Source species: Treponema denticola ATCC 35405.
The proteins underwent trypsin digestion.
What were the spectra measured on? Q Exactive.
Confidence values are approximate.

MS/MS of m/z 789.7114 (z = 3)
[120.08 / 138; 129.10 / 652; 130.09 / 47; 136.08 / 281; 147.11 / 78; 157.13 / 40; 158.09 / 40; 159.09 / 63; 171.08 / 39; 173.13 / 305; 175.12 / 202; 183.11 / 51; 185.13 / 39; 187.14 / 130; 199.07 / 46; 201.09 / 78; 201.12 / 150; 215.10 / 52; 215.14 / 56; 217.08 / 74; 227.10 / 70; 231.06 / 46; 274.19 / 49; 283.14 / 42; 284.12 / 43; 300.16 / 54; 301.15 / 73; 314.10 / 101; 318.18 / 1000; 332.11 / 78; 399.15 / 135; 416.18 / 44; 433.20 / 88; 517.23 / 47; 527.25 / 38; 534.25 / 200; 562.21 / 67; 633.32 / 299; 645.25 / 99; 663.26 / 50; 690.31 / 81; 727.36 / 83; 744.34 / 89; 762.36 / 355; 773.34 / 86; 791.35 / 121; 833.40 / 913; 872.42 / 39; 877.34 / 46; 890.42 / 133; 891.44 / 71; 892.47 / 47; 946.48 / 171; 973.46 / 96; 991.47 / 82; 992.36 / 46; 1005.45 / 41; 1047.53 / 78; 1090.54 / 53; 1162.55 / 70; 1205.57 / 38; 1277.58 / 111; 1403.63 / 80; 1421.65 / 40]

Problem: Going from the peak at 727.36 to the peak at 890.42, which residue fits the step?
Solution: The difference is 163.06, which corresponds to tyrosine (Y), residue mass 163.06.

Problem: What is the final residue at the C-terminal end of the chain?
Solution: Arginine (R)

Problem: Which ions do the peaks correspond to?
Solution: {"175.12": "y1 +R", "318.18": "y2 +E[Methyl]", "433.20": "y3 +D", "534.25": "y4 +T", "633.32": "y5 +V", "762.36": "y6 +E", "833.40": "y7 +A", "946.48": "y8 +I", "1047.53": "y9 +T", "1162.55": "y10 +D", "1277.58": "y11 +D", "201.12": "b2 +SI", "727.36": "b7", "890.42": "b8 +Y", "991.47": "b9 +T", "1090.54": "b10 +V", "1205.57": "b11 +D", "1421.65": "b13 +DT", "158.09": "y1-NH3", "301.15": "y2-NH3", "416.18": "y3-NH3", "517.23": "y4-NH3", "183.11": "b2-H2O", "872.42": "b8-H2O", "973.46": "b9-H2O", "1403.63": "b13-H2O", "173.13": "a2", "157.13": "int. IA-CO", "185.13": "int. IA", "187.14": "int. TI-CO", "199.07": "int. DT-H2O", "201.09": "int. AE", "215.10": "int. VD", "215.14": "int. TI", "217.08": "int. DT", "227.10": "int. PE", "231.06": "int. DD", "284.12": "int. PEG", "314.10": "int. DDT-H2O", "332.11": "int. DDT", "399.15": "int. PEGD", "562.21": "int. PEGDY", "663.26": "int. PEGDYT", "136.08": "immonium Y"}

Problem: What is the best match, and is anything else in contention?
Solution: SIKPEGDYTVDDTIAEVTDE[Methyl]R
Certainty: probable
Other candidates: none

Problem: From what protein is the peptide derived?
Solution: V-type ATP synthase alpha chain (atpA, Q73M28), residues 165 to 185.

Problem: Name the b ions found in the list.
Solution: b2, b7, b8, b9, b10, b11 and b13.

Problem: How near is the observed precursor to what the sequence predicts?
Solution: The theoretical value, m/z 789.7115, yields a relative error of -0.1 ppm.

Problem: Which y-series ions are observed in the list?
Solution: y1, y2, y3, y4, y5, y6, y7, y8, y9, y10 and y11.